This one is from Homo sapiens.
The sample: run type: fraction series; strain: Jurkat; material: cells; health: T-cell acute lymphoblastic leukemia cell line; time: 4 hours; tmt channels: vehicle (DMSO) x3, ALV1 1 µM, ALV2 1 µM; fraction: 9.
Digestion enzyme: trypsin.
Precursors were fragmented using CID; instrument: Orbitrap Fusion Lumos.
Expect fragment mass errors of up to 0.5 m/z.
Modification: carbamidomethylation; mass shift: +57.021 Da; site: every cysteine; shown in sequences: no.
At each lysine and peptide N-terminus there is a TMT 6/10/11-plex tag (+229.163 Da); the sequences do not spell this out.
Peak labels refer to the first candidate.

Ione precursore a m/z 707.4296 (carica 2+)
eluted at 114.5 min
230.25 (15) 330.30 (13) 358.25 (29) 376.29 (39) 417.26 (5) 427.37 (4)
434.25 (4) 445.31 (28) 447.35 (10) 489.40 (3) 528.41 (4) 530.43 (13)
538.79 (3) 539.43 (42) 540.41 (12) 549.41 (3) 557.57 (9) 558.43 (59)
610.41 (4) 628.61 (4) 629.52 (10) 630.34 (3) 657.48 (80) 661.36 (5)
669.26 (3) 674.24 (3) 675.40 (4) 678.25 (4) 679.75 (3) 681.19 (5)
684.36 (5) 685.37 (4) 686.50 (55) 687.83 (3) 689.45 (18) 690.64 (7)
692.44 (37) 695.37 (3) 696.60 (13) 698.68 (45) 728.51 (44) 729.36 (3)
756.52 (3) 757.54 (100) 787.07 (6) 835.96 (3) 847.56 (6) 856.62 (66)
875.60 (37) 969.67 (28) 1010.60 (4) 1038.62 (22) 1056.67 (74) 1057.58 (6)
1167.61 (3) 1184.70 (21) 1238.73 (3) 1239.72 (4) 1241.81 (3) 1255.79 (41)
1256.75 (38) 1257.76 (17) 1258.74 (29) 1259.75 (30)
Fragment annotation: 376.29 = y1, 539.43 = y2, 686.50 = y3, 757.54 = y4, 856.62 = y5, 969.67 = y6, 1056.67 = y7, 358.25 = b1, 445.31 = b2, 558.43 = b3, 657.48 = b4, 728.51 = b5, 875.60 = b6, 1038.62 = b7, 427.37 = b2-H2O, 330.30 = a1, 417.26 = a2, 530.43 = a3, 629.52 = a4, 847.56 = a6, 698.68 = parent-H2O^2, 729.36 = b5+i, 1057.58 = y7+i
Best candidate: QSLVAFYK
Confidence: 0.99
Modified residues: only the fixed ones; Chemical formula: C62[13C]8H110N12[15N]2O16; Mass error: +0.9 ppm; Bond coverage: 7 of 7; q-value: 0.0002; Source protein: Unhealthy ribosome biogenesis protein 2 homolog (URB2, Q14146); Protein's organism: Homo sapiens